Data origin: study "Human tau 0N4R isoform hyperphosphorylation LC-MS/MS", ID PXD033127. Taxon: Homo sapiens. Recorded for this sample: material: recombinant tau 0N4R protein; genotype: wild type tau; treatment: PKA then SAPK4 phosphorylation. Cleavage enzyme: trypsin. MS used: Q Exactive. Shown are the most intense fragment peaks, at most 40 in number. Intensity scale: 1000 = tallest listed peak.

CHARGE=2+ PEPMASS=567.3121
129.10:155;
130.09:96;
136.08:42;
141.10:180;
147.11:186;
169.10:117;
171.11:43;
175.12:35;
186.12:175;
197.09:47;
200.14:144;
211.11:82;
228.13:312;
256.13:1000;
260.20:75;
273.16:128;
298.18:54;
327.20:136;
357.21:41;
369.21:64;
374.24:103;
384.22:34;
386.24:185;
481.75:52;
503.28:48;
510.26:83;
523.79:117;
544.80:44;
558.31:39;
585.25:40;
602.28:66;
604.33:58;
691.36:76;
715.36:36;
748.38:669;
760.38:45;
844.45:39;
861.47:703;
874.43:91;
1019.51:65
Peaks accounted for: 147.11: y1+, 260.20: y2+, 374.24: y3+, 503.28: y4+, 604.33: y5+, 691.36: y6+, 748.38: y7+, 861.47: y8+, 523.79: y9++, 273.16: b2+, 386.24: b3+, 760.38: b7+, 874.43: b8+, 129.10: y1-H2O+, 130.09: y1-NH3+, 357.21: y3-NH3+, 844.45: y8-NH3+, 256.13: b2-NH3+, 369.21: b3-NH3+, 558.31: precursor-H2O++, 171.11: IG internal, 200.14: NL-CO internal, 228.13: NL internal
Match: SK(+57.02)IGSTENLK
Confidence in the match: moderate, 65%
Could also be: (+57.02)-SKIGSTENLK - very low, 10%; something else - very low, 25%
The fragments leave the site open.
Measured neutral mass: 1132.610 Da